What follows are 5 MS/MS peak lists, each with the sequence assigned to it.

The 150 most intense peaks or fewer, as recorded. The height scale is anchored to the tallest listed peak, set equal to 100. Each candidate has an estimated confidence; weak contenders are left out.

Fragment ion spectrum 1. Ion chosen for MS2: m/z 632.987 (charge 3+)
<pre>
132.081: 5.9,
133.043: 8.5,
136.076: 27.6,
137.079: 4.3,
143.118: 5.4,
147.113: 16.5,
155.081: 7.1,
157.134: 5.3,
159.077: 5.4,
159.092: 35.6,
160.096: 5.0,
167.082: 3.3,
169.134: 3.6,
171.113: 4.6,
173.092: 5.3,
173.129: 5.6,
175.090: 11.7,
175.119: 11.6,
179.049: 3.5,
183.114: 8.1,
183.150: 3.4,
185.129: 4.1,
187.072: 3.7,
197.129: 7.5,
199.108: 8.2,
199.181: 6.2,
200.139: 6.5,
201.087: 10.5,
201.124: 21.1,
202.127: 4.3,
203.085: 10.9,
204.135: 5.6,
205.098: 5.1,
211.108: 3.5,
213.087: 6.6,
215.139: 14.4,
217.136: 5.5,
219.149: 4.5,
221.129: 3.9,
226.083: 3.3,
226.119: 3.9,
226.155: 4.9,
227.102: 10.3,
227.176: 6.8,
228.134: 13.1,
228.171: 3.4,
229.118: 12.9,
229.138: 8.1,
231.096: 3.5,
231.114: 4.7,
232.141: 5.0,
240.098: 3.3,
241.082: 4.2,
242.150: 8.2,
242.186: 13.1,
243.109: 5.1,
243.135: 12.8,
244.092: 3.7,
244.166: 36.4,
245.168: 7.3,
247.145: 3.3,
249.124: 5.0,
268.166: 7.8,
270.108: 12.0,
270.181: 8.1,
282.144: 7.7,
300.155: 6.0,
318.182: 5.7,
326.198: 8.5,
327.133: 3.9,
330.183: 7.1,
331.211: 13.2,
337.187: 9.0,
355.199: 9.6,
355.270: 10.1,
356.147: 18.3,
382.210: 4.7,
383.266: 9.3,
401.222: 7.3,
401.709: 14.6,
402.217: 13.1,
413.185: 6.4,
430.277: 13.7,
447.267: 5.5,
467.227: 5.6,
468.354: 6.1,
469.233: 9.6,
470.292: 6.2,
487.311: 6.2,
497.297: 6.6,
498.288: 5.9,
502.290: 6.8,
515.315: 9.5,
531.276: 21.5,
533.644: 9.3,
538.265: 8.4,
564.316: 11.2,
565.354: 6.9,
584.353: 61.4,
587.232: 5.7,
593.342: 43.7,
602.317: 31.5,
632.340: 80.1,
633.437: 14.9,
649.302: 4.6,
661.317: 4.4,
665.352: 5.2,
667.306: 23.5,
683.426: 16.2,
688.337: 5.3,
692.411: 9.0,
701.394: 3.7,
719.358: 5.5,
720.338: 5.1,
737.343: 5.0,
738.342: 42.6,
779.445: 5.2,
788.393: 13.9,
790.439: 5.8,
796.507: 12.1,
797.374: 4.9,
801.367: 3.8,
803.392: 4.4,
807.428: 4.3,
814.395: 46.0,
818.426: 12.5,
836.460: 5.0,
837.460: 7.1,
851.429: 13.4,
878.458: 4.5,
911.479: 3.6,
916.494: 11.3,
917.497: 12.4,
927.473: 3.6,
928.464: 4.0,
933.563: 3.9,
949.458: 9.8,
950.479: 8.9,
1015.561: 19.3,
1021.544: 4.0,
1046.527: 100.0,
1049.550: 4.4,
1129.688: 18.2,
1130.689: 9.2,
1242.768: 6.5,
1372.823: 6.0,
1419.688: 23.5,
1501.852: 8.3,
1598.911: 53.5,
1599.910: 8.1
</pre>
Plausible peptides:
* HESLAEALPGDNVGFNVK (85%)
Matched peaks: 147.113 [y1] | 228.171 [y2-H2O] | 467.227 [b4] | 538.265 [b5] | 564.316 [y5] | 649.302 [b6-H2O] | 667.306 [b6] | 720.338 [b7-H2O] | 738.342 [b7] | 851.429 [b8] | 1046.527 [y10]

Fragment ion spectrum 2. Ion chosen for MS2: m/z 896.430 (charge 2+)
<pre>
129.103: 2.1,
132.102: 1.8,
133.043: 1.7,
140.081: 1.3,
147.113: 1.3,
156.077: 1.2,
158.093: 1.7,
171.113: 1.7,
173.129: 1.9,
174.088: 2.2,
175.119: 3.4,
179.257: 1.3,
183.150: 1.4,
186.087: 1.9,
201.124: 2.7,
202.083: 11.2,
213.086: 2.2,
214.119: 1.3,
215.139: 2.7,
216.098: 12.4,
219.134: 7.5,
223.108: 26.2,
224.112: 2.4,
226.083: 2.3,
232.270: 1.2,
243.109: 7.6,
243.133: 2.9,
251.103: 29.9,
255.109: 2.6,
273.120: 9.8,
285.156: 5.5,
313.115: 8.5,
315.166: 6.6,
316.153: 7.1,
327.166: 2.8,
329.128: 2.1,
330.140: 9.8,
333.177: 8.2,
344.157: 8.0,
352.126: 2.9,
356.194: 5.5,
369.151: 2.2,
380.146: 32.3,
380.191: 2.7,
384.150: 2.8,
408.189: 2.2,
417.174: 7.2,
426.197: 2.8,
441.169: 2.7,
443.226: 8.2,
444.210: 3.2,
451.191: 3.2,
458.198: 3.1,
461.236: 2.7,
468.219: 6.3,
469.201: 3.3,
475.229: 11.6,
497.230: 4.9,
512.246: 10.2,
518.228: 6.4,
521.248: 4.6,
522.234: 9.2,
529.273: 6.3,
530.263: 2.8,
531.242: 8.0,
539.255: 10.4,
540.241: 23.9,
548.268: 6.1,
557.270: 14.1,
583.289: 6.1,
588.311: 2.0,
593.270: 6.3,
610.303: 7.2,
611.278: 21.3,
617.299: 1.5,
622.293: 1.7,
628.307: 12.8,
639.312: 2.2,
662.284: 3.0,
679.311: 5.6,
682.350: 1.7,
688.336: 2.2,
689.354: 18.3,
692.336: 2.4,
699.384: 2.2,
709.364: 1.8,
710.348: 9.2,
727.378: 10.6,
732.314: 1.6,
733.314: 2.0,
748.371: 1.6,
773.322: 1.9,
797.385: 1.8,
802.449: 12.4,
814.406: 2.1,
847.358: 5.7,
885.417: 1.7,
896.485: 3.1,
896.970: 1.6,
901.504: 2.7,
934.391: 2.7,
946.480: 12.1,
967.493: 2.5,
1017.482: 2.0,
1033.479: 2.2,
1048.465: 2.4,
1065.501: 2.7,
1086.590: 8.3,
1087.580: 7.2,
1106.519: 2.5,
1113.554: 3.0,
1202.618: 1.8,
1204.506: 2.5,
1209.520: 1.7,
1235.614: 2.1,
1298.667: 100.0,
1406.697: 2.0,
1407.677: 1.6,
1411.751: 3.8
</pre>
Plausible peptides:
* ASNAGGVAVSGLEMSQNSL (99%)
Matched peaks: 132.102 [y1] | 186.087 [internal-AGG] | 201.124 [y2-H2O] | 214.119 [internal-GGV] | 219.134 [y2] | 243.109 [internal-NAG] | 255.109 [b3-H2O] | 273.120 [b3] | 285.156 [internal-AGGV] | 315.166 [y3-H2O] | 316.153 [y3-NH3] | 330.140 [internal-SQN] | 333.177 [y3] | 344.157 [b4] | 384.150 [b5-NH3] | 417.174 [internal-SQNS] | 441.169 [b6-NH3] | 443.226 [y4-H2O] | 444.210 [y4-NH3] | 458.198 [b6] | 461.236 [y4] | 529.273 [a7] | 530.263 [y5-H2O] | 531.242 [y5-NH3] | 539.255 [b7-H2O] | 540.241 [b7-NH3] | 548.268 [y5] | 557.270 [b7] | 610.303 [b8-H2O] | 611.278 [b8-NH3] | 628.307 [b8] | 662.284 [y6-NH3] | 679.311 [y6] | 699.384 [a9] | 709.364 [b9-H2O] | 710.348 [b9-NH3] | 727.378 [b9] | 797.385 [b10-NH3] | 814.406 [b10] | 967.493 [b12-NH3] | 1048.465 [y10-NH3] | 1065.501 [y10] | 1113.554 [b13] | 1235.614 [y12]

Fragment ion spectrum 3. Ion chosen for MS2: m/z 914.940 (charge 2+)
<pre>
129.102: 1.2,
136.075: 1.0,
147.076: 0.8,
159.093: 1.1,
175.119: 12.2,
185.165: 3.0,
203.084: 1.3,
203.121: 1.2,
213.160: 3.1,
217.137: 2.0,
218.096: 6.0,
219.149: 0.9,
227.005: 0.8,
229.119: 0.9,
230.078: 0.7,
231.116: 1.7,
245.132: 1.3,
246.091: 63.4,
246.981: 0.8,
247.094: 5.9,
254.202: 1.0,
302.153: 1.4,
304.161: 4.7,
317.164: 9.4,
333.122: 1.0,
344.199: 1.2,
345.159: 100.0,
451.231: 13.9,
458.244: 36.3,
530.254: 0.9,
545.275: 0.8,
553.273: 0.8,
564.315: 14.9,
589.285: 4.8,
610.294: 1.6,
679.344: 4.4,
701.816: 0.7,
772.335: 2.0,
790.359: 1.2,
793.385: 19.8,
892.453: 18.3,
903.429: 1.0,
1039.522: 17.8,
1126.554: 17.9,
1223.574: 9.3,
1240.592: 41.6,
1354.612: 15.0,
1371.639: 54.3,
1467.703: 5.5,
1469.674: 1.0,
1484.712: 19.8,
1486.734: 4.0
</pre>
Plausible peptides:
* (+43.01)-AMVIMNSFVNDIFER (90%)
Matched peaks: 175.119 [y1] | 185.165 [internal-VI-CO] | 203.121 [internal-MV-CO] | 213.160 [internal-VI] | 217.137 [internal-IM-CO] | 218.096 [a2] | 229.119 [internal-DI] | 230.078 [internal-ND] | 231.116 [internal-MV] | 245.132 [internal-IM] | 246.091 [b2] | 247.094 [b2 13C] | 304.161 [y2] | 317.164 [a3] | 333.122 [internal-MNS] | 344.199 [internal-MVI] | 345.159 [b3] | 451.231 [y3] | 458.244 [b4] | 564.315 [y4] | 589.285 [b5] | 679.344 [y5] | 790.359 [b7] | 793.385 [y6] | 892.453 [y7] | 1039.522 [y8] | 1126.554 [y9] | 1223.574 [y10-NH3] | 1240.592 [y10] | 1354.612 [y11-NH3] | 1371.639 [y11] | 1467.703 [y12-NH3] | 1484.712 [y12]

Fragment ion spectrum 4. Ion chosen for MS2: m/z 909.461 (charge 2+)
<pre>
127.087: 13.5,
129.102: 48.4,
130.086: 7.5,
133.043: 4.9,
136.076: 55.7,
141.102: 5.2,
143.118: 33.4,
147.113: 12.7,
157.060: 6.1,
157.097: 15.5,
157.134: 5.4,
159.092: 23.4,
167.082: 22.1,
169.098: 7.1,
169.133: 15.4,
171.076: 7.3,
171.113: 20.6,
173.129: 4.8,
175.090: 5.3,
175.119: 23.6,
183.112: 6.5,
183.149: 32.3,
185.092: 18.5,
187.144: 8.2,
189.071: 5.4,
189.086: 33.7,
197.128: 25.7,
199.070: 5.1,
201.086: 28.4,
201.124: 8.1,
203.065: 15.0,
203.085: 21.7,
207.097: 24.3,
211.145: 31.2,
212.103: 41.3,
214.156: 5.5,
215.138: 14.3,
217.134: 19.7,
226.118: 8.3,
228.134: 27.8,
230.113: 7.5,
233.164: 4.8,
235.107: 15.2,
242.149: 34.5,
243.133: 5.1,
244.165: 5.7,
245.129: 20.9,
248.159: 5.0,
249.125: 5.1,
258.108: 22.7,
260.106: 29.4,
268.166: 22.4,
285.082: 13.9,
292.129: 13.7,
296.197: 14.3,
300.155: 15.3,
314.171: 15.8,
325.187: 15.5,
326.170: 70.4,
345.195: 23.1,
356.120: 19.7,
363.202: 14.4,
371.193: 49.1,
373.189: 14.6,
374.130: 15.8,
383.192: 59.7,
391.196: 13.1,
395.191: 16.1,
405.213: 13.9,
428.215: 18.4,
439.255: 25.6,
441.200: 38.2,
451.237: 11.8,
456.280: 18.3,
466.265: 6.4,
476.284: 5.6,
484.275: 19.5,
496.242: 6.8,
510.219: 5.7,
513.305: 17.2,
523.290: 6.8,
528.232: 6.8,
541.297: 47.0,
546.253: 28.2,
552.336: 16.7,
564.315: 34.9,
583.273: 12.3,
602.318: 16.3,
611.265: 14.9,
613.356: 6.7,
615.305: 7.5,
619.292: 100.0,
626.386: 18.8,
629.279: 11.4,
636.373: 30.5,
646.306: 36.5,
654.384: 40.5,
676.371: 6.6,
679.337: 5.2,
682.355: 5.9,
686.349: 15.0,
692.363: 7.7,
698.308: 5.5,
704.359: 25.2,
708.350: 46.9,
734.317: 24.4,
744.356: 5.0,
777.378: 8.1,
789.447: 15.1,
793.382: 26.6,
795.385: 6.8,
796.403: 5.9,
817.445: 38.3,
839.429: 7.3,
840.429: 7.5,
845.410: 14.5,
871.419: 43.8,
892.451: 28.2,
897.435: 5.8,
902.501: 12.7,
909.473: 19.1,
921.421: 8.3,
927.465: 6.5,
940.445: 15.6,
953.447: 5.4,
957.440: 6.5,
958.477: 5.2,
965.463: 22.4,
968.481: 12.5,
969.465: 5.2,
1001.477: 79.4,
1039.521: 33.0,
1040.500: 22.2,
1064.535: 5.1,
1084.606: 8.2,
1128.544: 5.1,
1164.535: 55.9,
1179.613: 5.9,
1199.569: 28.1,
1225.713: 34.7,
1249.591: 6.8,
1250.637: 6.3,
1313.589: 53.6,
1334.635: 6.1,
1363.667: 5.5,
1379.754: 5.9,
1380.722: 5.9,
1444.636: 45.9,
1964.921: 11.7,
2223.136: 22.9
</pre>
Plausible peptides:
* GIAELGIYPAVDPLDSTS (99%)
Matched peaks: 136.076 [immonium Y] | 143.118 [a2] | 171.113 [b2] | 189.086 [y2-H2O] | 207.097 [y2] | 214.156 [a3] | 242.149 [b3] | 268.166 [internal-PAV] | 300.155 [internal-ELG] | 314.171 [internal-IAE] | 326.170 [internal-DPL] | 371.193 [b4] | 383.192 [internal-PAVD] | 441.200 [internal-DPLD] | 456.280 [a5] | 466.265 [b5-H2O] | 484.275 [b5] | 513.305 [a6] | 523.290 [b6-H2O] | 541.297 [b6] | 619.292 [y6] | 626.386 [a7] | 636.373 [b7-H2O] | 654.384 [b7] | 734.317 [y7] | 789.447 [a8] | 817.445 [b8] | 1001.477 [y10] | 1084.606 [b11] | 1164.535 [y11] | 1334.635 [y13]

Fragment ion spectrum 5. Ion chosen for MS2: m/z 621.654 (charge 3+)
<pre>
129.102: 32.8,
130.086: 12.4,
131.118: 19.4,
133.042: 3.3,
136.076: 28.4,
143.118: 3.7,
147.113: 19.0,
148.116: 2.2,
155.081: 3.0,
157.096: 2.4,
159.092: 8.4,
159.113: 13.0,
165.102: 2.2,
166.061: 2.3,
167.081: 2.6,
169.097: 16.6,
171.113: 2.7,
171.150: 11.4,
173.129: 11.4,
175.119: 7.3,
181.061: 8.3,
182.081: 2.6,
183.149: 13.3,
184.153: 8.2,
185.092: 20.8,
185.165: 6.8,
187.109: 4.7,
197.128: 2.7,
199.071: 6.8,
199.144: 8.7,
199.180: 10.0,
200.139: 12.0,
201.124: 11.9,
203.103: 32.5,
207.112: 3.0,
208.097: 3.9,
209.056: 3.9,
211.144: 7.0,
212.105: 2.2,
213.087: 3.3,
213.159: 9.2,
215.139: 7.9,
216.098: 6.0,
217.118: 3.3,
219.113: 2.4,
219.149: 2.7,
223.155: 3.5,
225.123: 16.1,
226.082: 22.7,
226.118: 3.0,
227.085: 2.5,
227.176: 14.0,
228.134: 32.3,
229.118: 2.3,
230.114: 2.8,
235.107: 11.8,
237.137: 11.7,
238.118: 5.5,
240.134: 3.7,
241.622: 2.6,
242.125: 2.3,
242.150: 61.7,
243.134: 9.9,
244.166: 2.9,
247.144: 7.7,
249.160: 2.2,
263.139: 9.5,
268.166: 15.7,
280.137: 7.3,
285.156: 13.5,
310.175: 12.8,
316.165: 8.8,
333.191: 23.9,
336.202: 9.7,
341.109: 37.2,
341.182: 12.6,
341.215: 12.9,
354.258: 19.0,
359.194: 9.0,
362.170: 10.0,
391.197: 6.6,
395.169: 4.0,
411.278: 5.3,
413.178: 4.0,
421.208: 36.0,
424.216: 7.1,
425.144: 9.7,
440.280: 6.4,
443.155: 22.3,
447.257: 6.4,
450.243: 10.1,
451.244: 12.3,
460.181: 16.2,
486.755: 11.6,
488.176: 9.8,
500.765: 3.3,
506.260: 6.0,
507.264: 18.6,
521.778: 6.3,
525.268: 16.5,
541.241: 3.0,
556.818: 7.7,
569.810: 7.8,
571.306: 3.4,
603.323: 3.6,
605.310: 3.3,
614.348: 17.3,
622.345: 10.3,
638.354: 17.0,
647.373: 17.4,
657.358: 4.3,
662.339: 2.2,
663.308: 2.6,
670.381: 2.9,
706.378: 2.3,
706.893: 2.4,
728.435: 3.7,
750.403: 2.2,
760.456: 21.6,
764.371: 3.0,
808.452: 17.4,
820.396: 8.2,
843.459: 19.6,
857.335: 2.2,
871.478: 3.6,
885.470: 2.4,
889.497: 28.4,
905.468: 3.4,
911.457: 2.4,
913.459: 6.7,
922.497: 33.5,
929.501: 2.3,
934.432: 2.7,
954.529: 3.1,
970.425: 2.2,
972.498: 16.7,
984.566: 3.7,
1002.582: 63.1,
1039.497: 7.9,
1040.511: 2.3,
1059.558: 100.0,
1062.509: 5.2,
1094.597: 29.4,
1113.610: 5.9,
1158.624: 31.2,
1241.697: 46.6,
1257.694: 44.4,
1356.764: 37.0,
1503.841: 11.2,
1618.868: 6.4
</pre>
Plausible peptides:
* ENDFVVVHNGIITNYK picked at isotope +1 (99%)
Matched peaks: 129.102 [y1-H2O] | 130.086 [y1-NH3] | 136.076 [immonium Y] | 147.113 [y1] | 148.116 [y1 13C] | 216.098 [a2] | 226.082 [b2-H2O] | 227.085 [b2-H2O 13C] | 263.139 [y4²⁺] | 285.156 [internal-NGI] | 310.175 [y2] | 336.202 [internal-VVH] | 341.109 [b3-H2O] | 362.170 [internal-DFV] | 424.216 [y3] | 450.243 [internal-VVHN] | 488.176 [b4-H2O] | 507.264 [y4-H2O] | 521.778 [y9-NH3²⁺] | 525.268 [y4] | 571.306 [y10-NH3²⁺] | 638.354 [y5] | 670.381 [y12-NH3²⁺] | 808.452 [y7] | 905.468 [y8-NH3] | 922.497 [y8] | 1059.558 [y9] | 1158.624 [y10] | 1257.694 [y11] | 1356.764 [y12] | 1503.841 [y13] | 1618.868 [y14]

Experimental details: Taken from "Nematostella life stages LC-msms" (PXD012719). The sample under study is from Nematostella vectensis. Cleavage enzyme: trypsin. The experiment used Q Exactive as its mass spectrometer. Note that fragments of known charge are reported as if singly charged.